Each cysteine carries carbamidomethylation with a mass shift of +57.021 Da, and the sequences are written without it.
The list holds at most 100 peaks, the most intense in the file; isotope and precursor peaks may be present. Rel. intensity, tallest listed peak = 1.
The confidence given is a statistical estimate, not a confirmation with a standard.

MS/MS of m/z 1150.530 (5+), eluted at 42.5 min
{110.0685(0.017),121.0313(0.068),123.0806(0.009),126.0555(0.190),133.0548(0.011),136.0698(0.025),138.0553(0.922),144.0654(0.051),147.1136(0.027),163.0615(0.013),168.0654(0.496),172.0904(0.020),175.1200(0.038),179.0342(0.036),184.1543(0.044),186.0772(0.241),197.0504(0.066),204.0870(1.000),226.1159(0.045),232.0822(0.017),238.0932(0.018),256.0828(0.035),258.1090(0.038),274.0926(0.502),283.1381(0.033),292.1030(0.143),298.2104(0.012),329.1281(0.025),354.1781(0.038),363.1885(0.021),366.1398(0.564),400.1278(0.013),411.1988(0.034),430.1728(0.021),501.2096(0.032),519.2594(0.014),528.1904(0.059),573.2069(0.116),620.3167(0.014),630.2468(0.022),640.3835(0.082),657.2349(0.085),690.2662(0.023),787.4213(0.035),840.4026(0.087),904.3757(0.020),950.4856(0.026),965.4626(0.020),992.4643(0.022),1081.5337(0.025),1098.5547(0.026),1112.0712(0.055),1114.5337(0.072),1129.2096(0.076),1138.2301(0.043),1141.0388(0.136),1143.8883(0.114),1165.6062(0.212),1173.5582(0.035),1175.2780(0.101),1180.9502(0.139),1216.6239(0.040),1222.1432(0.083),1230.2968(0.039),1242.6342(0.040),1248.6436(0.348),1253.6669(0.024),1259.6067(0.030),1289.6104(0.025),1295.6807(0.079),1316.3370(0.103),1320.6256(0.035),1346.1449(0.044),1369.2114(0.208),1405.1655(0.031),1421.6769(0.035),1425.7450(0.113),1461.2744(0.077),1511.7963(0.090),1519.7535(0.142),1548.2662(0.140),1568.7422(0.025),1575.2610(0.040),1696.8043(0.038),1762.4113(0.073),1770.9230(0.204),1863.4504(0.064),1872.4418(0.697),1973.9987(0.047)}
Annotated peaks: 110.0685 imm. H, 138.0553 oxonium HexNAc fragment, 144.0654 oxonium HexNAc fragment, 147.1136 y1, 168.0654 oxonium HexNAc-2H2O, 186.0772 oxonium HexNAc-H2O, 204.0870 oxonium HexNAc, 274.0926 oxonium NeuAc-H2O, 292.1030 oxonium NeuAc, 366.1398 oxonium HexHexNAc, 519.2594 b5, 528.1904 oxonium Hex2HexNAc, 657.2349 oxonium HexHexNAcNeuAc, 1081.5337 b10-NH3, 1098.5547 b10, 1165.6062 y20^2+, 1180.9502 Y0^3+, 1222.1432 y21^2+, 1248.6436 Y1^3+, 1295.6807 y22^2+, 1316.3370 Y2^3+, 1369.2114 y23^2+, 1425.7450 y12, 1461.2744 y25^2+, 1511.7963 y26^2+, 1770.9230 Y0^2+, 1872.4418 Y1^2+, 1973.9987 Y2^2+
First choice: YLGNATAIFFLPDEGKLQHLENELTHDIITK carrying about 2206 Da of N-glycan of unsettled composition, taking the precursor as the M+2 isotope peak [very likely]
Neutral mass: 5747.614 Da

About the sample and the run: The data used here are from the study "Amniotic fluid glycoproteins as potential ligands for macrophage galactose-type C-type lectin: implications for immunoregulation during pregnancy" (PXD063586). The sample was sourced from Homo sapiens. Sample details: material: amniotic fluid. The sample was digested using trypsin. Instrument for these spectra: Orbitrap Exploris 480.